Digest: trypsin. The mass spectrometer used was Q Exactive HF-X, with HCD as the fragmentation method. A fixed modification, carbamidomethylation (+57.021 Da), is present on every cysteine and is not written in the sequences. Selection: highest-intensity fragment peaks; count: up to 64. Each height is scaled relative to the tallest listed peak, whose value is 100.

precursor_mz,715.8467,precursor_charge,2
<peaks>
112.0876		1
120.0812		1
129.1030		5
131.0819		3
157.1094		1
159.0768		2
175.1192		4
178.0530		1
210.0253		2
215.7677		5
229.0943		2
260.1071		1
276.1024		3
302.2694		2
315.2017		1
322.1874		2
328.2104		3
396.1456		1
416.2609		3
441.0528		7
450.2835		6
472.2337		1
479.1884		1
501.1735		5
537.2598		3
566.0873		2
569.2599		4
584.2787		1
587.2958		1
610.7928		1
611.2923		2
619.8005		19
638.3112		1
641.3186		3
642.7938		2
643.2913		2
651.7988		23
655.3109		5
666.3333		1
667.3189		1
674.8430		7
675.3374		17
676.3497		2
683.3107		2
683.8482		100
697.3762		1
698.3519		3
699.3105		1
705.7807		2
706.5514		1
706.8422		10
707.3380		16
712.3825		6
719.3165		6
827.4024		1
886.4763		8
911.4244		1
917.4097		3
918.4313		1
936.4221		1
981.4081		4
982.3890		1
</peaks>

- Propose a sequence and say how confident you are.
    RAQM(ox)TDFDRFK (near certain)

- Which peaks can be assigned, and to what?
  112.0876: R-NH3 immonium; 120.0812: F immonium; 129.1030: y1-H2O; 328.2104: a3; 450.2835: y3; 569.2599: b9++; 642.7938: b10++; 643.2913: b10++ 13C; 683.8482: precursor-CH4SO++; 706.8422: precursor-H2O++; 707.3380: precursor-NH3++; 712.3825: y5; 719.3165: b6; 827.4024: y6; 911.4244: y7-NH3; 917.4097: b8-CH4SO; 981.4081: b8